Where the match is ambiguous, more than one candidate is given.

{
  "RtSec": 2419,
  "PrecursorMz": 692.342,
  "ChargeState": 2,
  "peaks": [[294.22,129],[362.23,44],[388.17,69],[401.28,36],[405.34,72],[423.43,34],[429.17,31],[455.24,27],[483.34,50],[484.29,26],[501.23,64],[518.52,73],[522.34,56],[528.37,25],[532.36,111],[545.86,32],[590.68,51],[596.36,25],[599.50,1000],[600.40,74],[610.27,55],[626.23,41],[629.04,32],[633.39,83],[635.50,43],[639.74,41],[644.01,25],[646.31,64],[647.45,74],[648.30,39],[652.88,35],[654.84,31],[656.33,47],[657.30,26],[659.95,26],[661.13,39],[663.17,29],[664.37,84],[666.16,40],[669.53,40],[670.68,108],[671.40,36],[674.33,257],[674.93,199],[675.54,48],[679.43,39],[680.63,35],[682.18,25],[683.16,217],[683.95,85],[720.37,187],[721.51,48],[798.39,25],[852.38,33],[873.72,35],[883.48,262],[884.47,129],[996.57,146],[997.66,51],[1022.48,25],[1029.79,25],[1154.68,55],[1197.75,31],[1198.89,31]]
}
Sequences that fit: {"NDGTLYSTGLNTK": "high"}
Mods: none
Elemental formula: C58H94N16O23
Monoisotopic mass: 1382.6678 Da
Bond coverage: 7 of 12
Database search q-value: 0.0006
Observed mass: 1382.669 Da
Peak identities:
883.48 → y8
683.16 → p-H2O^2
720.37 → y7
996.57 → y9
884.47 → y8 13C
532.36 → y5
664.37 → b6
633.39 → y6
388.17 → b4
646.31 → b6-H2O
501.23 → b5
1154.68 → y11
997.66 → y9 13C
483.34 → b5-H2O
721.51 → y7 13C
362.23 → y3
852.38 → b8
1022.48 → b10

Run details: The sample was sourced from Clostridioides difficile 050-P50-2011. Conditions of this sample: material: cells (cytoplasmic proteome); genotype: wild type; treatment: low iron; dose: 0.2 µM iron; time: exponential growth phase; medium: Clostridium difficile minimal medium (CDMM). Proteins were cut into peptides with trypsin. The instrument in this experiment was LTQ Orbitrap Elite; ions were fragmented by CID. The fragment scans are low resolution (about ±0.5 m/z).